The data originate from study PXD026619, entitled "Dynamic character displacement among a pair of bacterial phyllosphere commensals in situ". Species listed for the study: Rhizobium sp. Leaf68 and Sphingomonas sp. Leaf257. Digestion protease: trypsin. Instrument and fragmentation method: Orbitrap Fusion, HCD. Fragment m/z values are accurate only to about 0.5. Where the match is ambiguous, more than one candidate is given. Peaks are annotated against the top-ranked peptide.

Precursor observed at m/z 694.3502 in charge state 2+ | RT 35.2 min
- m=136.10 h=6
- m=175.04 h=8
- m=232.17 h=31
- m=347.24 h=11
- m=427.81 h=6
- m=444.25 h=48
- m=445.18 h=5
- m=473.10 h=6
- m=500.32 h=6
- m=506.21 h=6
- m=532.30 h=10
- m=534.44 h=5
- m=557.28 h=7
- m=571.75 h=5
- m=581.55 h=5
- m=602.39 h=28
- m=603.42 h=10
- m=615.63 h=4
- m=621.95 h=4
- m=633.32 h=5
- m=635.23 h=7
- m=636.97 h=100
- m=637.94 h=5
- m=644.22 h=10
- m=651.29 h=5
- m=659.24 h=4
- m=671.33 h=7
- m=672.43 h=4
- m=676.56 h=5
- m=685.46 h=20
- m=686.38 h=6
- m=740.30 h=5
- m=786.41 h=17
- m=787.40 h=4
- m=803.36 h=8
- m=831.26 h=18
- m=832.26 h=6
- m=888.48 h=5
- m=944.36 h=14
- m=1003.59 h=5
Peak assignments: 175.04 [y1+ +R], 232.17 [y2+ +G], 602.39 [y6+], 831.26 [y9+ +GGN(deam)], 888.48 [y10+ +G], 444.25 [y10++], 1003.59 [y11+ +D], 636.97 [y13++ +IR], 500.32 [b4+], 557.28 [b5+ +G], 671.33 [b7+ +GG], 786.41 [b8+ +N(deam)], 685.46 [precursor-H2O++], 603.42 [y6+ 13C], 787.40 [b8+ 13C], 832.26 [y9+ 13C]
Candidate peptides:
1. DIRDGGGN(deam)GSIIGR, 98%
Mass error: +0.5 ppm; Share of listed intensity explained: 68%; Backbone bonds with an ion: 8 of 13; Neutral mass: 1386.686 Da